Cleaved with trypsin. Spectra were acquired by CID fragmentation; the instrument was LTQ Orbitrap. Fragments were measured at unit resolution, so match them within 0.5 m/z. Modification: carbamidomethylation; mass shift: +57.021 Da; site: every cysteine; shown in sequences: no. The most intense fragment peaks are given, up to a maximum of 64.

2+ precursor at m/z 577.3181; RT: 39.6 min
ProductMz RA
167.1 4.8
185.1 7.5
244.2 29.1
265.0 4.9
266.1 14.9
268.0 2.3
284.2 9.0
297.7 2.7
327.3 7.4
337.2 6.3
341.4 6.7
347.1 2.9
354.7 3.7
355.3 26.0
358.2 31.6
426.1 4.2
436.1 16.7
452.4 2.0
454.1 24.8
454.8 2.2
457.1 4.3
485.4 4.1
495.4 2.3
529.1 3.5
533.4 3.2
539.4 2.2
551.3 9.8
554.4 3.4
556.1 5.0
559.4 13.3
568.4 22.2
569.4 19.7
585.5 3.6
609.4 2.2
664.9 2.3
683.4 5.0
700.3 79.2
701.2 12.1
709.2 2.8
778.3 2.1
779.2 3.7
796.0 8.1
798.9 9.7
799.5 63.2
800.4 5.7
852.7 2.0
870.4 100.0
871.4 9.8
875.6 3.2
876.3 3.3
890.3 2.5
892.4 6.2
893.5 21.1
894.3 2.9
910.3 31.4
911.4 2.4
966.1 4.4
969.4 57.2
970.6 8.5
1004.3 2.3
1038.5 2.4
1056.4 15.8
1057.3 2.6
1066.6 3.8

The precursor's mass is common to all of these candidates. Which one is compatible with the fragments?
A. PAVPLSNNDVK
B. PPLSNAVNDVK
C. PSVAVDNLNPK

C, which is PSVAVDNLNPK.

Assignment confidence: 90%
What each peak is:
b2-H2O: 167.1
b2: 185.1
y2: 244.2
b3-H2O: 266.1
b3: 284.2
a4: 327.3
b4-H2O: 337.2
b4: 355.3
y3: 358.2
b5-H2O or y8²⁺: 436.1
b5: 454.1
y9²⁺: 485.4
b6-H2O: 551.3
p-H2O²⁺: 568.4
y6: 700.3
y6 isotope: 701.2
b8-H2O: 778.3
y7: 799.5
y7 isotope: 800.4
y8: 870.4
y8 isotope: 871.4
b9-H2O: 892.4
b9-NH3: 893.5
b9-NH3 isotope: 894.3
b9: 910.3
b9 isotope: 911.4
y9: 969.4
y10-H2O: 1038.5
y10: 1056.4
y10 isotope: 1057.3